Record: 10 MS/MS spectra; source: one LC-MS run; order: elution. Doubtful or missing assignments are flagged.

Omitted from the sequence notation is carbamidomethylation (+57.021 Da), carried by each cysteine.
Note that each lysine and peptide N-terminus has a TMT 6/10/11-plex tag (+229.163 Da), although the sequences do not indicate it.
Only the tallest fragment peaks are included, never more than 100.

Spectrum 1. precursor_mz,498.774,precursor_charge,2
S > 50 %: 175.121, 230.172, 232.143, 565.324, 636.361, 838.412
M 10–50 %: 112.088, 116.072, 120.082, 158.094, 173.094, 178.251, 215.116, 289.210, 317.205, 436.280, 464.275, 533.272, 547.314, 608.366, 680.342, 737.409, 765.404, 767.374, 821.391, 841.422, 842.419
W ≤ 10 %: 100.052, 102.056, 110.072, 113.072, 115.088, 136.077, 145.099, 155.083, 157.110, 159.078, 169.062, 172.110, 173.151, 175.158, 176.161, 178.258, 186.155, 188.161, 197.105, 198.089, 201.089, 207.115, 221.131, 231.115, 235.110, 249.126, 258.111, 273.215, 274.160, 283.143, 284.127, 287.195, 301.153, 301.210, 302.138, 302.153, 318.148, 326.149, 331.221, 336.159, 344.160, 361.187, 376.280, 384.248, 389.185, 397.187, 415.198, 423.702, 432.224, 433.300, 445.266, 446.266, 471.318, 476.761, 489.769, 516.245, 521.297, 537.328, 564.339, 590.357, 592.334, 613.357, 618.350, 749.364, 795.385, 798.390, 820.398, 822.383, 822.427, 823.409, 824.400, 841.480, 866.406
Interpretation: SFTAEGR, 0.99
Modifications: only the fixed ones
Theoretical neutral mass: 995.5239 Da
Intensity explained: 62%
Precursor neutral mass: 995.533 Da
Peak identities: 232.14 y2 | 230.17 whole tag | 565.32 b3 | 175.12 y1 | 636.36 b4 | 158.09 y1-NH3 | 765.40 b5 | 464.28 b2 | 317.21 b1 | 215.12 y2-NH3 | 737.41 a5 | 680.34 y6 | 547.31 b3-H2O | 173.09 int. TA | 120.08 Imm-F | 608.37 a4 | 289.21 a1 | 436.28 a2 | 112.09 Imm-R-NH3 | 533.27 y5 | 537.33 a3 | 102.06 Imm-E | 432.22 y4 | 489.77 parent-H2O++ | 618.35 b4-H2O | 822.43 b6 | 231.12 int. FT-H2O | 344.16 y3-NH3 | 415.20 y4-NH3 | 361.19 y3 | 155.08 int. TA-H2O | 446.27 b2-H2O | 201.09 int. AE | 302.14 int. TAE | 258.11 int. AEG | 249.13 int. FT | 284.13 int. TAE-H2O | 157.11 y1-H2O | 145.10 int. TA-CO | 221.13 int. FT-CO | 516.25 y5-NH3

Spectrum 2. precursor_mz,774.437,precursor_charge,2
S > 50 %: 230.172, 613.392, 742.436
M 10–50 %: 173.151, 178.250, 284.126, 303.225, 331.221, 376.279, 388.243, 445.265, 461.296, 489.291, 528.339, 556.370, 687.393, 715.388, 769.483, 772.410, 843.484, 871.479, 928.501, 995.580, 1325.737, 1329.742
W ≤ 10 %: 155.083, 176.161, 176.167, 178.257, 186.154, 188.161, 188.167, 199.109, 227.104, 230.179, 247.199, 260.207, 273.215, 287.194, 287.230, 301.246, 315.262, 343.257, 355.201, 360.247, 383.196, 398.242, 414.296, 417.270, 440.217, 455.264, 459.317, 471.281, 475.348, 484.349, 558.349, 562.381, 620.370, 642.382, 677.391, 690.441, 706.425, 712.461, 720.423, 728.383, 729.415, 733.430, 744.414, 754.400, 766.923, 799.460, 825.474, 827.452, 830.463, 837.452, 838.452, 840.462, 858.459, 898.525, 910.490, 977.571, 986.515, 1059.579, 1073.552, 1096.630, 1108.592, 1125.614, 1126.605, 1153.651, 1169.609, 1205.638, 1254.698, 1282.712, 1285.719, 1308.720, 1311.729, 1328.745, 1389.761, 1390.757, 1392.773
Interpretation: TGTPEGVGPM(+15.99)K, 0.90 / TGTPEGVGP(+15.99)MK, 0.10
These differ only in where the modification sits.
Modifications: oxidation on M10
Theoretical neutral mass: 1546.8431 Da
Intensity explained: 68%
Precursor neutral mass: 1546.859 Da
Peak identities, assuming the first: 230.17 whole tag | 613.39 y4-CH4SO | 742.44 parent-CH4SO++ | 489.29 b3 | 995.58 y8-CH4SO | 843.48 a7 | 461.30 a3 | 376.28 y1 | 772.41 b6 | 556.37 y3-CH4SO | 388.24 b2 | 769.48 y6-CH4SO | 871.48 b7 | 715.39 b5 | 331.22 b1 | 303.23 a1 | 928.50 b8 | 687.39 a5 | 284.13 int. PEG | 712.46 y5-CH4SO | 1153.65 y10-CH4SO | 471.28 b3-H2O | 898.53 y7-CH4SO | 360.25 a2 | 677.39 y4 | 383.20 int. PEGV | 1108.59 b10-CH4SO | 620.37 y3 | 459.32 y2-CH4SO | 1096.63 y9-CH4SO | 1059.58 y8 | 910.49 b8-H2O | 744.41 a6 | 754.40 b6-H2O | 440.22 int. PEGVG

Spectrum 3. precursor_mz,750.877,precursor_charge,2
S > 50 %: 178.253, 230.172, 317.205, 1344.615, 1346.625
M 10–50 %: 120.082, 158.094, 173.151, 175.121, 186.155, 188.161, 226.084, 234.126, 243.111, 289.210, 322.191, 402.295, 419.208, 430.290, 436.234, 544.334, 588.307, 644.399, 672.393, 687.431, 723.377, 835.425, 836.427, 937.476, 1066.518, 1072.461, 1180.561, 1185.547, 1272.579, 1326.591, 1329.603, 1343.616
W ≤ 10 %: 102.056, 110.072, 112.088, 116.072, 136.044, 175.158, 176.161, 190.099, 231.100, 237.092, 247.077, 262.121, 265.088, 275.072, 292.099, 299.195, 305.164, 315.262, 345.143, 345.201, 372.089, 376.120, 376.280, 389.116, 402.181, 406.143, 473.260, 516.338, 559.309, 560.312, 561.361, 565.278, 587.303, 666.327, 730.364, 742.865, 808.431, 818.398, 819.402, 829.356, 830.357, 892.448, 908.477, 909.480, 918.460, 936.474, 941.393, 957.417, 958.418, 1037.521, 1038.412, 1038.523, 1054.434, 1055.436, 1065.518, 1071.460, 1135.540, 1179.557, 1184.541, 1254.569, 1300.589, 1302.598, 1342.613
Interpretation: SLNQM(+31.99)TENFR, 0.90
Modifications: dioxidation on M5
Theoretical neutral mass: 1499.7241 Da
Intensity explained: 45%
Precursor neutral mass: 1499.739 Da
Peak identities: 230.17 whole tag | 317.21 b1 | 175.12 y1 | 544.33 b3 | 672.39 b4 | 436.23 y3 | 120.08 Imm-F | 289.21 a1 | 430.29 b2 | 158.09 y1-NH3 | 835.43 b5 | 402.30 a2 | 322.19 y2 | 644.40 a4 | 419.21 y3-NH3 | 305.16 y2-NH3 | 516.34 a3 | 1071.46 y8 | 936.47 b6 | 908.48 a6 | 406.14 int. NQM(+31.99) | 565.28 y4 | 957.42 y7 | 1179.56 b8 | 666.33 y5 | 1065.52 b7 | 112.09 Imm-R-NH3 | 829.36 y6 | 918.46 b6-H2O | 1184.54 y9 | 345.14 int. TEN | 1037.52 a7 | 102.06 Imm-E | 818.40 b5-NH3 | 1054.43 y8-NH3

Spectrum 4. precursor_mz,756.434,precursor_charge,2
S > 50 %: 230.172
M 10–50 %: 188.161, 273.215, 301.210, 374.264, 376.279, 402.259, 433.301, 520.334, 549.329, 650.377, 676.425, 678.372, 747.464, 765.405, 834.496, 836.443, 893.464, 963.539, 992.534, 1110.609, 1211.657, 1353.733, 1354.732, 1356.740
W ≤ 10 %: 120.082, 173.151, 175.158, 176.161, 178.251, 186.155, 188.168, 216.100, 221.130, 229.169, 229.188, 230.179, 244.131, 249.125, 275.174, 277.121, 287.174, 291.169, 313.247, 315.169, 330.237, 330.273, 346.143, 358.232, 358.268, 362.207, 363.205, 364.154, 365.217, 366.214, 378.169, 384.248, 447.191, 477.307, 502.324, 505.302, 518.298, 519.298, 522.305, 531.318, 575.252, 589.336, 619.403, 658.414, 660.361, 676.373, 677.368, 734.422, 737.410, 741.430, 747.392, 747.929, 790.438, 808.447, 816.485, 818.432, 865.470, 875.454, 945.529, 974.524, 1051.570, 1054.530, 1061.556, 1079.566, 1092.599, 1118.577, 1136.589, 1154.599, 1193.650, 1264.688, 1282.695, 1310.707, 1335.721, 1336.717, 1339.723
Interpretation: ATFESAGVSGK, 0.99
Modifications: only the fixed ones
Theoretical neutral mass: 1510.8397 Da
Intensity explained: 81%
Precursor neutral mass: 1510.853 Da
Peak identities: 230.17 whole tag | 893.46 b7 | 520.33 y3 | 678.37 b4 | 301.21 b1 | 402.26 b2 | 765.41 b5 | 676.43 y5 | 834.50 y7 | 273.22 a1 | 433.30 y2 | 549.33 b3 | 836.44 b6 | 992.53 b8 | 650.38 a4 | 747.46 y6 | 376.28 y1 | 963.54 y8 | 374.26 a2 | 1110.61 y9 | 1211.66 y10 | 737.41 a5 | 619.40 y4 | 808.45 a6 | 1079.57 b9 | 221.13 int. TF-CO | 818.43 b6-H2O | 249.13 int. TF | 384.25 b2-H2O | 531.32 b3-H2O | 747.39 b5-H2O | 1136.59 b10 | 945.53 y8-H2O | 120.08 Imm-F | 875.45 b7-H2O | 277.12 int. FE | 1061.56 b9-H2O | 865.47 a7 | 378.17 int. TFE | 816.49 y7-H2O | 502.32 y3-H2O | 974.52 b8-H2O | 1118.58 b10-H2O | 216.10 int. SAG | 358.27 y1-H2O | 1193.65 y10-H2O | 1051.57 a9 | 1092.60 y9-H2O | 660.36 b4-H2O | 244.13 int. GVS | 346.14 int. FES-H2O | 315.17 int. SAGV | 364.15 int. FES | 658.41 y5-H2O

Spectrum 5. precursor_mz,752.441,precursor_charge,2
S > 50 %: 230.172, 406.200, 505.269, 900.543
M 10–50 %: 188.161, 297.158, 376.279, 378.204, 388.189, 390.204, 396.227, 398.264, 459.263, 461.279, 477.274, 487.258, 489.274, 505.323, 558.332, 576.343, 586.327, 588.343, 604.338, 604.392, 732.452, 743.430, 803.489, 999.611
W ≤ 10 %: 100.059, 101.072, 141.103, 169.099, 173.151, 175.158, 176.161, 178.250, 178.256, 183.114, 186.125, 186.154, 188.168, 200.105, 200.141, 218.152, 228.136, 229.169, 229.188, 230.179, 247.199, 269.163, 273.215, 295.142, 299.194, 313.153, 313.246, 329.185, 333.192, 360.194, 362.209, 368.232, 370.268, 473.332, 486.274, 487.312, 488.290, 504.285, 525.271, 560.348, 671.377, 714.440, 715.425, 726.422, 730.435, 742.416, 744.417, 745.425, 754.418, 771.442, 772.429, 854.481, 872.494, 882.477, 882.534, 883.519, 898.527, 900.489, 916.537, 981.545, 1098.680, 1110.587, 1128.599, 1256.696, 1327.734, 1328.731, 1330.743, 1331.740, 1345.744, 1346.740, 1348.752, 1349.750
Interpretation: no peptide assigned
Precursor neutral mass: 1502.867 Da

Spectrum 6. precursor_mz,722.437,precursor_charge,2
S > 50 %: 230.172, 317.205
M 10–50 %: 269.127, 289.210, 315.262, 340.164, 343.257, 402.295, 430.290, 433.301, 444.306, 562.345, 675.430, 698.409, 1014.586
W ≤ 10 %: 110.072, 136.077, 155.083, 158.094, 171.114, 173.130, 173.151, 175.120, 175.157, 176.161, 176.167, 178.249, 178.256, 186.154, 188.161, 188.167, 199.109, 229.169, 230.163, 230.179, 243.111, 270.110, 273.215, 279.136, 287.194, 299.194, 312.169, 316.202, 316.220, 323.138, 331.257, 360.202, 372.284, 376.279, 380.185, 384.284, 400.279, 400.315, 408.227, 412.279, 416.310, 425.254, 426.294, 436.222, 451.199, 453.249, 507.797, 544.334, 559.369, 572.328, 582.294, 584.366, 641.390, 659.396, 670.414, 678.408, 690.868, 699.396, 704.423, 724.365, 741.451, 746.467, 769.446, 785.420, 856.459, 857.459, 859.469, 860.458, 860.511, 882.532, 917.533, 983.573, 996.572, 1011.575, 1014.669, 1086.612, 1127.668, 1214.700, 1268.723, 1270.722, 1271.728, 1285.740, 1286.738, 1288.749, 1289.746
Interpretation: SLPGNALEGK, 0.99
Modifications: only the fixed ones
Theoretical neutral mass: 1442.8499 Da
Intensity explained: 63%
Precursor neutral mass: 1442.859 Da
Peak identities: 230.17 whole tag | 317.21 b1 | 1014.59 y8 | 430.29 b2 | 402.30 a2 | 433.30 y2 | 289.21 a1 | 562.35 y3 | 340.16 int. PGNA | 675.43 y4 | 269.13 int. PGN | 698.41 b5 | 769.45 b6 | 376.28 y1 | 917.53 y7 | 746.47 y5 | 412.28 b2-H2O | 1011.58 b8 | 670.41 a5 | 1127.67 y9 | 544.33 y3-H2O | 155.08 int. PG | 453.25 int. PGNAL | 882.53 b7 | 860.51 y6 | 584.37 b4 | 741.45 a6 | 582.29 int. PGNALE | 507.80 y8++ | 243.11 int. GNA | 996.57 y8-H2O

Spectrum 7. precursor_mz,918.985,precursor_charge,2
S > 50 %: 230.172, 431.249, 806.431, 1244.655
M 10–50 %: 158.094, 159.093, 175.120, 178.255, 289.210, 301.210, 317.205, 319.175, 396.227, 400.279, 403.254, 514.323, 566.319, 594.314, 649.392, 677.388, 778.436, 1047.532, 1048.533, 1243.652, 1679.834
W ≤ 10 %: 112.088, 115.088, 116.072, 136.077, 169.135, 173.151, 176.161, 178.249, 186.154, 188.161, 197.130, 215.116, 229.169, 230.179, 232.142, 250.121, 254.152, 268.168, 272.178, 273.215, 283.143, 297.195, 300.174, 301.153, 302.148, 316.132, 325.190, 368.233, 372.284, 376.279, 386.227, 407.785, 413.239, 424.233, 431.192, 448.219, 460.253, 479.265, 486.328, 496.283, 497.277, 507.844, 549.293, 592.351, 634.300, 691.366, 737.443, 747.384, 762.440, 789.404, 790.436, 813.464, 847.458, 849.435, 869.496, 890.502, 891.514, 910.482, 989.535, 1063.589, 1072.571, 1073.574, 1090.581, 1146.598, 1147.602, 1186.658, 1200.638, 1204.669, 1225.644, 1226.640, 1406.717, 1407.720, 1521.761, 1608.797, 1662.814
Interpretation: SNYPVGAATLWESGR, 0.99
Modifications: only the fixed ones
Theoretical neutral mass: 1835.9369 Da
Intensity explained: 46%
Precursor neutral mass: 1835.955 Da
Peak identities: 230.17 whole tag | 431.25 b2 | 566.32 a3 | 594.31 b3 | 1243.65 y12 | 319.18 y3 | 317.21 b1 | 175.12 y1 | 159.09 Imm-W | 403.25 a2 | 1048.53 y10 M+1 | 396.23 int. PVGAA | 1047.53 y10 | 289.21 a1 | 158.09 y1-NH3 | 790.44 b5 | 847.46 b6 | 325.19 int. PVGA | 762.44 a5 | 1090.58 b9 | 634.30 y5 | 1147.60 y11 M+1 | 302.15 y3-NH3 | 989.54 b8 | 254.15 int. PVG | 448.22 y4 | 747.38 y6 | 691.37 b4 | 232.14 y2 | 413.24 b2-H2O | 1146.60 y11 | 136.08 Imm-Y | 1073.57 b9-H2O M+1 | 215.12 y2-NH3 | 301.15 int. GAAT | 1072.57 b9-H2O | 497.28 int. PVGAAT | 112.09 Imm-R-NH3 | 1406.72 y13 | 431.19 y4-NH3 | 1225.64 y12-H2O

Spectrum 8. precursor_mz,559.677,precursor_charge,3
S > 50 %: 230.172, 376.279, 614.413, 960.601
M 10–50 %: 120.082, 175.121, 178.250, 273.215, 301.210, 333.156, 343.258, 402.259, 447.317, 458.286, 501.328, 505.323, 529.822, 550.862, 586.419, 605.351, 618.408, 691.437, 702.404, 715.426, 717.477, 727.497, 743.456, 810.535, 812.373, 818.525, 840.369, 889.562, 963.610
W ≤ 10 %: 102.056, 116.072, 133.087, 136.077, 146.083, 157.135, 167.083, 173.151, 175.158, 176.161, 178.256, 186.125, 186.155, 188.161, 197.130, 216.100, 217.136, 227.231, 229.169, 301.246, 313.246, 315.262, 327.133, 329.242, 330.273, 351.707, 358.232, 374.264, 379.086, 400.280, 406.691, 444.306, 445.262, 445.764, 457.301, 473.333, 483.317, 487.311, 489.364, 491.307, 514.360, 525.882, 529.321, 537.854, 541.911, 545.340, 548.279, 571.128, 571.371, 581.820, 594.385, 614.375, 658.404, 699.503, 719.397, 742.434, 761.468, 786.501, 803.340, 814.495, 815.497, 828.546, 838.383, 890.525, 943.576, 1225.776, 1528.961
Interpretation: ITGLITFPNN(+0.98)K, 0.98
Modifications: deamidation on N10
Theoretical neutral mass: 1675.9915 Da
Intensity explained: 37%
Precursor neutral mass: 1676.009 Da
Peak identities: 230.17 whole tag | 376.28 y1 | 614.41 b4 | 501.33 b3 | 120.08 Imm-F | 702.40 y4 | 605.35 y3 | 343.26 b1 | 727.50 b5 | 586.42 a4 | 810.54 b6-H2O | 491.31 y2 | 828.55 b6 | 351.71 y4++ | 473.33 a3 | 315.26 a1 | 444.31 b2 | 483.32 b3-H2O | 327.13 int. PNN(+0.98) | 699.50 a5

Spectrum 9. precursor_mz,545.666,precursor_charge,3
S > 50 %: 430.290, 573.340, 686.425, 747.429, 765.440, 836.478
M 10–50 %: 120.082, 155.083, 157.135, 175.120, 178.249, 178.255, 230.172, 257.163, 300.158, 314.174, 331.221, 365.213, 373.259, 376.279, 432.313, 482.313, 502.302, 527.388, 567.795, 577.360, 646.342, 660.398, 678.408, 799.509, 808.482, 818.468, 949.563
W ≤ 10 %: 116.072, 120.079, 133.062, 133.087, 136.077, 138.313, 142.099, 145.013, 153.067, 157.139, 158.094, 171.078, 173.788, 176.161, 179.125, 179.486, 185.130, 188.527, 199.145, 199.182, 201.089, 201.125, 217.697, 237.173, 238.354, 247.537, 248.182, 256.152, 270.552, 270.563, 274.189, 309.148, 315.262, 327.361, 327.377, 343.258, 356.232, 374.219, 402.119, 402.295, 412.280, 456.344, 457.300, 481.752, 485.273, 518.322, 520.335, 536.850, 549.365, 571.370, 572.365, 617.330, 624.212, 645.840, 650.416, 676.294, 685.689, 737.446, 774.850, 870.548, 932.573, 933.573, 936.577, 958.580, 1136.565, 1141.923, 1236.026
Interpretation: TVFTSAIIAEVVR, 0.99
Modifications: only the fixed ones
Theoretical neutral mass: 1633.9606 Da
Intensity explained: 67%
Precursor neutral mass: 1633.976 Da
Peak identities: 573.34 y5 | 686.43 y6 | 836.48 b6 | 747.43 b5-H2O | 765.44 b5 | 430.29 b2 | 230.17 whole tag | 175.12 y1 | 502.30 y4 | 120.08 Imm-F | 577.36 b3 | 799.51 y7 | 373.26 y3 | 678.41 b4 | 949.56 b7 | 331.22 b1 | 257.16 y2-NH3 | 818.47 b6-H2O | 660.40 b4-H2O | 157.14 int. AI-CO | 314.17 int. IAE | 808.48 a6 | 300.16 int. AEV | 201.09 int. AE | 402.30 a2 | 549.37 a3 | 870.55 y8 | 185.13 int. AI | 274.19 y2 | 356.23 y3-NH3 | 737.45 a5 | 412.28 b2-H2O | 650.42 a4 | 158.09 y1-NH3 | 485.27 y4-NH3 | 199.15 int. VV

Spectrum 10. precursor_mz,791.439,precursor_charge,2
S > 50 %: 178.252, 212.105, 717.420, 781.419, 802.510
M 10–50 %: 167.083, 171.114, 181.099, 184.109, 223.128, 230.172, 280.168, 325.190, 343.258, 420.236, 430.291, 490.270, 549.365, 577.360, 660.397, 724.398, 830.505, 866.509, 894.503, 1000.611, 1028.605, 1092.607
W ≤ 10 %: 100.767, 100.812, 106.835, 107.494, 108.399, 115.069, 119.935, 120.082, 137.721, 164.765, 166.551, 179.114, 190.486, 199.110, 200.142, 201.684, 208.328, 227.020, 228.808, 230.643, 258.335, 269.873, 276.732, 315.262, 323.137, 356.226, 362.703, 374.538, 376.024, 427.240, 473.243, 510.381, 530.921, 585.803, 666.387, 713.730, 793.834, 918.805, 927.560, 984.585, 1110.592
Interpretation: LSFM(+15.99)GLPTPNLF, 0.99
Modifications: oxidation on M4
Theoretical neutral mass: 1580.8475 Da
Intensity explained: 50%
Precursor neutral mass: 1580.863 Da
Peak identities: 781.42 b5 | 717.42 b5-CH4SO | 830.51 b6-CH4SO | 894.50 b6 | 577.36 b3 | 866.51 a6 | 549.37 a3 | 325.19 int. PNL | 430.29 b2 | 230.17 whole tag | 1028.61 b8-CH4SO | 490.27 y4 | 724.40 b4 | 343.26 b1 | 660.40 b4-CH4SO | 1092.61 b8 | 120.08 Imm-F | 927.56 b7-CH4SO | 473.24 y4-NH3 | 315.26 a1

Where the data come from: In terms of species, the sample is from Desulfitobacterium hafniense DCB-2. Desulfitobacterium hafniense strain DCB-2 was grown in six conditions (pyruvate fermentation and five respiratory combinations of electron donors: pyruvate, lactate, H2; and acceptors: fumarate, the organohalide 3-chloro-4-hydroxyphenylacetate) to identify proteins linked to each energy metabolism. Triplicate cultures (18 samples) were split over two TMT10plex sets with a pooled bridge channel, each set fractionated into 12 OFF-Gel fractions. The sample: strain: DCB-2; material: cells; extract: OFF-Gel peptide fraction; fraction: 07. Digest: trypsin. Instrument: Orbitrap Fusion Lumos; fragmentation: HCD.